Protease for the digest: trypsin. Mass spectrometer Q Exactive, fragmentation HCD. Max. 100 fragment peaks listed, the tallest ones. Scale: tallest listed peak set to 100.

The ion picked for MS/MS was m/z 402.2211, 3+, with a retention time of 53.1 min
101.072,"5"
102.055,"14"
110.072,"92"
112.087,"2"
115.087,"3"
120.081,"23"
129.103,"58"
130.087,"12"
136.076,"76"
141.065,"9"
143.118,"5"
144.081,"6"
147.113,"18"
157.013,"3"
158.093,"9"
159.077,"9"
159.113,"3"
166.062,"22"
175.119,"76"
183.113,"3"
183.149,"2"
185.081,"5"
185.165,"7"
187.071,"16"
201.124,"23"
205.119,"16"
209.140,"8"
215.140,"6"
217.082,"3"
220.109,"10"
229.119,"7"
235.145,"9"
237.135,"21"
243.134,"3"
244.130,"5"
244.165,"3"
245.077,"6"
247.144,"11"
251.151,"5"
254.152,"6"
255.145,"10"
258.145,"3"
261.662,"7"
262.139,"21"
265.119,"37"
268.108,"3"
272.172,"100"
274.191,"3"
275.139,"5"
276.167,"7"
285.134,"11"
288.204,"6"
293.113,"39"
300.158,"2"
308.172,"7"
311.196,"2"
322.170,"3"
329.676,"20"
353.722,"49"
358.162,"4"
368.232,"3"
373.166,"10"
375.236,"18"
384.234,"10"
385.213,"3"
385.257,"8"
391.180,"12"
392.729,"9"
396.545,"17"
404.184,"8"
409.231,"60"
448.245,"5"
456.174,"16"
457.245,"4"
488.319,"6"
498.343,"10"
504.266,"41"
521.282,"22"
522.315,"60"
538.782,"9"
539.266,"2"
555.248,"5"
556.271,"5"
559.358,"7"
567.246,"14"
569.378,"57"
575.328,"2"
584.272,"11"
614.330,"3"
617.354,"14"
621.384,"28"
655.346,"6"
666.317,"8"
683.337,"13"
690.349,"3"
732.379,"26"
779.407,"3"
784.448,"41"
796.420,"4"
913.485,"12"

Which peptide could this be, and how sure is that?
KYEYVLHPR
Assignment confidence: firm

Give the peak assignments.
* 102.06 = E immonium
* 110.07 = H immonium
* 112.09 = R-NH3 immonium
* 136.08 = Y immonium
* 158.09 = y1-NH3
* 175.12 = y1
* 205.12 = y3²⁺
* 251.15 = internal LH
* 255.15 = y2-NH3
* 261.66 = y4²⁺
* 265.12 = internal YE-CO
* 272.17 = y2
* 275.14 = b2-NH3
* 293.11 = internal YE
* 311.20 = y5²⁺
* 392.73 = y6²⁺
* 396.55 = p-NH3³⁺
* 404.18 = b3-NH3
* 409.23 = y3
* 448.25 = y7-H2O²⁺
* 456.17 = internal YEY
* 457.25 = y7²⁺
* 522.32 = y4
* 538.78 = y8²⁺
* 555.25 = internal YEYV
* 567.25 = b4-NH3
* 584.27 = b4
* 621.38 = y5
* 655.35 = a5
* 666.32 = b5-NH3
* 683.34 = b5
* 784.45 = y6
* 796.42 = b6
* 913.49 = y7

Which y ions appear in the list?
y1, y2, y3, y4, y5, y6, y7 and y8.

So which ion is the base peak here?
The signal at m/z 272.172 corresponds to y2, namely the last 2 residues (PR), charge 1+.